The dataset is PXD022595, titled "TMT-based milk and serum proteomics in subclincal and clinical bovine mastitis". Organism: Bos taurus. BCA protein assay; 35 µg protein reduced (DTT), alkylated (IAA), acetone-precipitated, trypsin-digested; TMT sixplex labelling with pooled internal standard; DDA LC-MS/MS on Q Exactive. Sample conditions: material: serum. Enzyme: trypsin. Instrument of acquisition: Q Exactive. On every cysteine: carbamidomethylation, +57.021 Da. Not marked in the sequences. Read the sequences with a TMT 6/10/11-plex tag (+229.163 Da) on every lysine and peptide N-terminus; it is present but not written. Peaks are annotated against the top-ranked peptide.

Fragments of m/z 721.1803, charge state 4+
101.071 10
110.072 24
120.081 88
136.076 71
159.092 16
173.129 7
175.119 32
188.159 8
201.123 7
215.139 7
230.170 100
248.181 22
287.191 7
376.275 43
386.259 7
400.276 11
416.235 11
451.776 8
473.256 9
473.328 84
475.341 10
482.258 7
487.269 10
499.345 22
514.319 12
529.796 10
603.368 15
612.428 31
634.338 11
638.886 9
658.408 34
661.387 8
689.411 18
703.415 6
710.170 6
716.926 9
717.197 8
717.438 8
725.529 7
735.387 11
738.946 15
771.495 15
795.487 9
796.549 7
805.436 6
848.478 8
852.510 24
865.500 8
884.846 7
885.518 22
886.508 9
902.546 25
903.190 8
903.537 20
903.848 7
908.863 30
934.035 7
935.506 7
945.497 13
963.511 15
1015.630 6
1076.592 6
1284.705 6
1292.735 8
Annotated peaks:
imm. F 120.081
imm. Y 136.076
y1 175.119
cleaved tag 230.170
b1 287.191
b2 416.235
y5++ 451.776
b3 487.269
b7++ 603.368
b4 634.338
b8++ 638.886
b9++ 689.411
y9++ 703.415
prec-NH3++++ 716.926
b5 735.387
b10++ 738.946
b11++ 795.487
b6 848.478
b12++ 852.510
b17+++ 865.500
y5-NH3 885.518
y5 902.546
b18+++ 903.190
b13++ 934.035
y6 1015.630
y8 1292.735
Interpretation: GEAFTLKATVLNYLPKCIR
ID confidence: 99%
Formula: C124[13C]12H224N29[15N]3O33S; Calculated mass: 2880.6868 Da; Mass error: +1.8 ppm; Bond coverage: 16 of 18; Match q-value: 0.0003; Observed mass: 2880.692 Da